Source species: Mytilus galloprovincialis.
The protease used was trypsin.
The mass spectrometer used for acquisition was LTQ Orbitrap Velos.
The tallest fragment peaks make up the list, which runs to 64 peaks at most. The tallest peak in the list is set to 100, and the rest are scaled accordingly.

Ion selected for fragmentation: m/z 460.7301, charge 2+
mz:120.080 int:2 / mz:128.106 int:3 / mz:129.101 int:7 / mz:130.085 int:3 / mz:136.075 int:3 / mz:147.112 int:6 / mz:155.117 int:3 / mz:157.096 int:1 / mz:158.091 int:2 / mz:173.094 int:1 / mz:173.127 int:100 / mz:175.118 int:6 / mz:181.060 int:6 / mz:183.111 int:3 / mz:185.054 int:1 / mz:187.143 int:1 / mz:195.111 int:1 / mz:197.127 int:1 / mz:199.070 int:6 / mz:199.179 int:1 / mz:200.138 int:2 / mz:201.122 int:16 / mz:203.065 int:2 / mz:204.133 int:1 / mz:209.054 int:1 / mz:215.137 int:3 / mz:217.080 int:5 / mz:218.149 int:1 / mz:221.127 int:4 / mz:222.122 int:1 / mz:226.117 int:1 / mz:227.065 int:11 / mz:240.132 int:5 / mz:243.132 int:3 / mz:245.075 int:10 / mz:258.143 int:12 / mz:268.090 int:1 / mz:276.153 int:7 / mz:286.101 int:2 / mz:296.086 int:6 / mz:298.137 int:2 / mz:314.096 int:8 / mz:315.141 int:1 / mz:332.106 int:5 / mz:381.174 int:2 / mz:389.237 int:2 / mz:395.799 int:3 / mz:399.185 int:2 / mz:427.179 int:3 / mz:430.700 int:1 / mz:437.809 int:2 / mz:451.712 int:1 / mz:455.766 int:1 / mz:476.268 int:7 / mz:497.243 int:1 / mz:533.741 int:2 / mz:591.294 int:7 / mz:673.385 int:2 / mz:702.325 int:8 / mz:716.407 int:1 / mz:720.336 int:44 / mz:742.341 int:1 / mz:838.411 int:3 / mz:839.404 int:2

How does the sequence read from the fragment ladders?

Neutral precursor mass: 919.446 Da, from m/z 460.7301 at charge 2+.

y series, C-terminal residue first, counted from water plus a proton (19.018):
y1 147.112: +128.094 = K
y2 276.153: +129.041 = E
y3 389.237: +113.084 = L/I
y4 476.268: +87.031 = S
y5 591.294: +115.026 = D
y6 720.336: +129.042 = E
Last y -> MH+ (whole peptide): 200.12 = possibly L/I + S, or T + V (order not shown)

Sequence with mass gaps: [200.12 Da]EDSLEK. Mass does not tell L from I, so L stands for either.

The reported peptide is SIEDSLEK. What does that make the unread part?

Gap 200.12 -> SI (200.116)
The whole peptide comes to 919.450 Da, against 919.446 measured.

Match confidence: confident
Fragment assignments:
a2	173.127
y6	720.336
b2	201.122
y2-H2O	258.143
internal ED-H2O	227.065
internal ED	245.075
y6-H2O	702.325
internal EDS-H2O	314.096
y5	591.294
y2	276.153
y4	476.268
y1-H2O	129.101
y1	147.112
internal EDS	332.106
internal ED-CO	217.080
internal IE-CO	215.137
internal IE	243.132
y1-NH3	130.085
b2-H2O	183.111
b4-H2O	427.179
internal DS	203.065
y3	389.237
internal DS-H2O	185.054